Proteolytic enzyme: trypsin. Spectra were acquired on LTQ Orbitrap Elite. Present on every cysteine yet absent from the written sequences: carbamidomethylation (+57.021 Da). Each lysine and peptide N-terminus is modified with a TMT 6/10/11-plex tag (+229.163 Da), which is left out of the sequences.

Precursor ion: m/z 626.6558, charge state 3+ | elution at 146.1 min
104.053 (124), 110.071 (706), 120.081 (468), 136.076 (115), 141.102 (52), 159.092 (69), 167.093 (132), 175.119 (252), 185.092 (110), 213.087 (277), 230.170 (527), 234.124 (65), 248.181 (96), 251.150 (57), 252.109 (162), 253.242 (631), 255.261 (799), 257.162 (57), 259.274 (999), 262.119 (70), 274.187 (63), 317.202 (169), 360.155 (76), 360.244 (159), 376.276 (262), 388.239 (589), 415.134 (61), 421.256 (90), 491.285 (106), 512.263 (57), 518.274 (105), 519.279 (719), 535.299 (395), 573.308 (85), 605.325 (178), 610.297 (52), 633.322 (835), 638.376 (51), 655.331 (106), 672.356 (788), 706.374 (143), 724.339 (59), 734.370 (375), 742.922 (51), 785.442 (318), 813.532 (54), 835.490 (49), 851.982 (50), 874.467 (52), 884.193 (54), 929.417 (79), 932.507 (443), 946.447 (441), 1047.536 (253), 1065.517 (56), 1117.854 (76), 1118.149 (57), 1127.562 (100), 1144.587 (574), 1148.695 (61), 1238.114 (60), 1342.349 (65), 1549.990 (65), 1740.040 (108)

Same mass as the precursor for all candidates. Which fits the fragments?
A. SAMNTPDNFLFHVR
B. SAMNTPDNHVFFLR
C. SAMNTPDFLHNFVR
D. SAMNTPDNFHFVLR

C, SAMNTPDFLHNFVR. Match counts for b and y ions: 11 for A, 10 for B, 15 for C and 10 for D.

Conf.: 99%
Peak identities: b4 (633.322) | y5 (672.356) | b3 (519.279) | imm. H (110.071) | b2 (388.239) | y9 (1144.587) | whole tag (230.170) | imm. F (120.081) | y7 (932.507) | b7 (946.447) | y4 (535.299) | b5 (734.370) | y6 (785.442) | int. PD (213.087) | y8 (1047.536) | y1 (175.119) | a4 (605.325) | b1 (317.202) | int. HN (252.109) | a2 (360.244) | a5 (706.374) | imm. M (104.053) | int. PD-CO (185.092) | y5-NH3 (655.331) | a3 (491.285) | y4-NH3 (518.274) | y9-NH3 (1127.562) | y3 (421.256) | b7-NH3 (929.417) | int. PDF (360.155) | int. NF (262.119) | int. NF-CO (234.124) | y2 (274.187) | int. PDFLHN (724.339) | int. FLHN (512.263) | y2-NH3 (257.162) | int. LH (251.150) | int. PDFLH (610.297)